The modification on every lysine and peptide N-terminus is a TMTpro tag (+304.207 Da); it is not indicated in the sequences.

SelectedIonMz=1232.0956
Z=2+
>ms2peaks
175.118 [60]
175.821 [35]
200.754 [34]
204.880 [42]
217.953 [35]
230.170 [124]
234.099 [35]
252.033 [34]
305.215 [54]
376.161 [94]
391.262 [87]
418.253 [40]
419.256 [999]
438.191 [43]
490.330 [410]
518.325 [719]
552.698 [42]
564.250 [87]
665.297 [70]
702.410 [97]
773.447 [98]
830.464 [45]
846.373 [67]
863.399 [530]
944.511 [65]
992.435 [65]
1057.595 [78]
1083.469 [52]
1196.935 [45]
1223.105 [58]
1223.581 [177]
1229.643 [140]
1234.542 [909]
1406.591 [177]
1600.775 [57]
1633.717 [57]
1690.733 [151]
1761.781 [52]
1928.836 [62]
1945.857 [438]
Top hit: NVPSAGGGIGDGGQEPTTGNW[+31.9898]R
Estimated probability: 0.90
Theoretical neutral mass: 2462.1747 Da
Precursor error: +0.8 ppm
Matched intensity: 90%
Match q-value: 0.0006
Measured neutral mass: 2462.177 Da
Order not fixed by the main ion series: P3-S4, G10-D11, G12-Q14, P16-T17, G19-W21
Annotation: 175.118 = y1; 564.250 = y4; 665.297 = y5; 863.399 = y7; 992.435 = y8; 1234.542 = y11; 1406.591 = y13; 1633.717 = y16; 1690.733 = y17; 1761.781 = y18; 1945.857 = y20; 419.256 = b1; 518.325 = b2; 702.410 = b4; 773.447 = b5; 830.464 = b6; 944.511 = b8; 1057.595 = b9; 1229.643 = b11; 1600.775 = b15; 376.161 = y2-NH3; 846.373 = y7-NH3; 1928.836 = y20-NH3; 391.262 = a1; 490.330 = a2; 1223.581 = p-NH3^2; 305.215 = tag ion

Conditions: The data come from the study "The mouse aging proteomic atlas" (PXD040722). The sample analysed here came from Mus musculus. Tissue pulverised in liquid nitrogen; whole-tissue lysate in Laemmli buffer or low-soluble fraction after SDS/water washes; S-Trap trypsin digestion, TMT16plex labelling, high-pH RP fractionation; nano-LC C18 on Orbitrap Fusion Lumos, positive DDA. Conditions of this sample: strain: C57BL/6J; genotype: wild type; mixed in run: ages 6, 15, 24 and 30 months. Digested with trypsin. MS instrument: Orbitrap Fusion Lumos.